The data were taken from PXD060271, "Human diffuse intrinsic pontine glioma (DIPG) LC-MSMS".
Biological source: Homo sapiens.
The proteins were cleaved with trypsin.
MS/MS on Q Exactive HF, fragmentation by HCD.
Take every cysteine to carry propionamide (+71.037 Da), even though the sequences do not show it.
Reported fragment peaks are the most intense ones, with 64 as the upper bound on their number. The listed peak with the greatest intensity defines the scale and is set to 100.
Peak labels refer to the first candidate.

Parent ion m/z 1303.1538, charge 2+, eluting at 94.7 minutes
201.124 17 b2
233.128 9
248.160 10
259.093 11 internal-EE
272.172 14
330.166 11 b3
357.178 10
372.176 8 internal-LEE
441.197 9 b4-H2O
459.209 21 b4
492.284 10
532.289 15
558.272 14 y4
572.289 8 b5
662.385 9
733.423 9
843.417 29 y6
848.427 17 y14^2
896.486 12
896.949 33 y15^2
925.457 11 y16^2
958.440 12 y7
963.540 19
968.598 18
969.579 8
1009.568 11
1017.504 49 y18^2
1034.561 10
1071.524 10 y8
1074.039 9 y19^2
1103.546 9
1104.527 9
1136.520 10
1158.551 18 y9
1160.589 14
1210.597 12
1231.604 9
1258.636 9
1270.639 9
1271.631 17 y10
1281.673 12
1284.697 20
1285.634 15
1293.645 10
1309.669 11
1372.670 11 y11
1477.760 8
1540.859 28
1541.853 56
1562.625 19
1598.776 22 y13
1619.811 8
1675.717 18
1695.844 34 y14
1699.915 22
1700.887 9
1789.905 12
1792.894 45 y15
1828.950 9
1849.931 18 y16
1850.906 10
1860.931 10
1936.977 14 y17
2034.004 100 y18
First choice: SLEELPSGPPPETLSLDWVYGYR (0.99)
Modifications: none; Elemental formula: C120H177N27O38; Calculated monoisotopic mass: 2604.2748 Da; Mass error: +7.0 ppm; Matched intensity: 51%; Cleavages seen: 16 of 22; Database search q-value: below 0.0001; Protein's organism: Homo sapiens; Neutral mass: 2604.293 Da; Order taken from the database: S1-L2, P11-E12, W18-V19, Y20-R23